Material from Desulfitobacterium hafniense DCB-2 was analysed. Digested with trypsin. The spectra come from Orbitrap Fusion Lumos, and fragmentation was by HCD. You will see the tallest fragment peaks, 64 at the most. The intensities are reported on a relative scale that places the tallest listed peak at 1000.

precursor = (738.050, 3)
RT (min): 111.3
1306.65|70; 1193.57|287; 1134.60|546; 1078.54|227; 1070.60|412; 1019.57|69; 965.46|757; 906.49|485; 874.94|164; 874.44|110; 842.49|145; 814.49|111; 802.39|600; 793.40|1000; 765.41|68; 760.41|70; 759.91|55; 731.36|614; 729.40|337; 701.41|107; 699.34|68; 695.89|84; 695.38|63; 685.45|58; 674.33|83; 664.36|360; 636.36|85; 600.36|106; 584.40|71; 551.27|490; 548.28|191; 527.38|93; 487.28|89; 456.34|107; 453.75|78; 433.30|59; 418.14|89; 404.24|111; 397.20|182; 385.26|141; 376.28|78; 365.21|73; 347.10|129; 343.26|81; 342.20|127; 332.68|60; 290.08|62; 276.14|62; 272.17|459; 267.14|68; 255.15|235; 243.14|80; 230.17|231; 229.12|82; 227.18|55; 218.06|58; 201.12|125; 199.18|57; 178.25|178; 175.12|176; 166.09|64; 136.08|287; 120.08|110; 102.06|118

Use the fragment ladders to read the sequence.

For precursor m/z 738.050 and charge 3+: neutral mass 2211.128 Da.

Series: y; read from: C-terminus; start: water plus a proton (19.018):
y1 175.12: +156.10 = R
y2 272.17: +97.05 = P
y3 385.26: +113.09 = L/I
y5 674.33: +289.07 = a gap that fits C(+57.02) + E (order open)
y6 731.36: +57.03 = G
y7 802.39: +71.03 = A
y8 965.46: +163.07 = Y
y9 1078.54: +113.08 = L/I
y10 1193.57: +115.03 = D
y11 1306.65: +113.08 = L/I
Step from the last y ion to MH+: 905.49 = a gap, left open

b series from the N-terminal end, starting value H+ (1.007):
b2 404.24: +403.23 = possibly S + S, after taking off the terminal +229.16
b3 551.27: +147.03 = M(+15.99)
b4 664.36: +113.09 = L/I
b5 793.40: +129.04 = E
b6 906.49: +113.09 = L/I
b7 1019.57: +113.08 = L/I
b8 1134.60: +115.03 = D

What the steps support is <gap 403.23>M(+15.99)LELLDLYAG<gap 289.07>LPR; they leave the rest open. L = Leu or Ile.

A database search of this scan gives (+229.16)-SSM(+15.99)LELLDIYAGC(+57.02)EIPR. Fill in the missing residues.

403.23: (+229.16)-SS, 403.227 by calculation
289.07: C(+57.02)E, 289.073 by calculation
Calculated mass 2211.112 Da; observed 2211.128 Da.

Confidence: confident, 99%
Fragment ions:
| m/z | ion |
|---|---|
| 793.40 | b5 |
| 965.46 | y8 |
| 731.36 | y6 |
| 802.39 | y7 |
| 1134.60 | b8 |
| 551.27 | b3 |
| 906.49 | b6 |
| 272.17 | y2 |
| 1070.60 | b8-CH4SO |
| 664.36 | b4 |
| 729.40 | b5-CH4SO |
| 1193.57 | y10 |
| 136.08 | imm. Y |
| 255.15 | y2-NH3 |
| 230.17 | intact tag |
| 1078.54 | y9 |
| 175.12 | y1 |
| 842.49 | b6-CH4SO |
| 385.26 | y3 |
| 347.10 | int(GC(+57.02)E) |
| 342.20 | int(LLD) |
| 201.12 | int(LD-CO) |
| 102.06 | imm. E |
| 404.24 | b2 |
| 600.36 | b4-CH4SO |
| 487.28 | b3-CH4SO |
| 418.14 | int(AGC(+57.02)E) |
| 636.36 | a4 |
| 674.33 | y5 |
| 229.12 | int(LD) |
| 243.14 | int(LE) |
| 1306.65 | y11 |
| 1019.57 | b7 |
| 765.41 | a5 |
| 290.08 | int(C(+57.02)E) |
| 218.06 | int(GC(+57.02)) |
| 199.18 | int(LL-CO) |
| 227.18 | int(LL) |